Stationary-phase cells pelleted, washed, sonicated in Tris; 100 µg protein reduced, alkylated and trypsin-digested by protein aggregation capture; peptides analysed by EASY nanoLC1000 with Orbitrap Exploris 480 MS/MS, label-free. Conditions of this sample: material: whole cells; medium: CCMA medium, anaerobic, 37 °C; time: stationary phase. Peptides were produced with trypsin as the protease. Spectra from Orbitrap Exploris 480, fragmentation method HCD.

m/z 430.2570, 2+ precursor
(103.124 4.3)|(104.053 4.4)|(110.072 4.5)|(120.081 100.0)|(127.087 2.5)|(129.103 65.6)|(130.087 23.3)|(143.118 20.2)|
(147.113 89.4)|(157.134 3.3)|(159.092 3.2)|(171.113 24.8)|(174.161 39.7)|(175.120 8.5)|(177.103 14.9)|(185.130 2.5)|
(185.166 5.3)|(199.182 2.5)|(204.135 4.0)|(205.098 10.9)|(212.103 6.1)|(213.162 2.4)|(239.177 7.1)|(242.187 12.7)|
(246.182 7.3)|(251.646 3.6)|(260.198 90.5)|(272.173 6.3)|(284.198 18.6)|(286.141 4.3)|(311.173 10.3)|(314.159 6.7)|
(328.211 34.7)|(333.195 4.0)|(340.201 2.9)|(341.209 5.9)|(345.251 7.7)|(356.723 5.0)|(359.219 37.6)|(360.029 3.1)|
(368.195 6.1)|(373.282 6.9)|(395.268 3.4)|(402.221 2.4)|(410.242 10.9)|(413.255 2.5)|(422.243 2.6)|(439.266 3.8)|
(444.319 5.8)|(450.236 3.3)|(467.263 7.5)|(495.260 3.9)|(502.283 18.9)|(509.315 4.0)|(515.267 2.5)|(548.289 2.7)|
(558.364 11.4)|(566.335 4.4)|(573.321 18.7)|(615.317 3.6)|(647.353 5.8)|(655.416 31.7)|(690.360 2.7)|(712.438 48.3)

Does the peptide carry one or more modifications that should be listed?
Nope.

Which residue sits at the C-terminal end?
That is lysine (K).

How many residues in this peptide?
8 residues.

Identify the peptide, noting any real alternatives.
1. FGPNVVVK - 0.99

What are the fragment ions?
120.081 F immonium, 129.103 y1-H2O, 130.087 y1-NH3, 147.113 y1, 177.103 a2, 205.098 b2, 212.103 int. PN, 246.182 y2, 311.173 int. PNV, 328.211 y6 2+, 345.251 y3, 356.723 y7 2+, 368.195 int. GPNV, 410.242 int. PNVV, 444.319 y4, 515.267 b5, 558.364 y5, 655.416 y6, 712.438 y7

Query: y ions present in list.
y1, y2, y3, y4, y5, y6 and y7.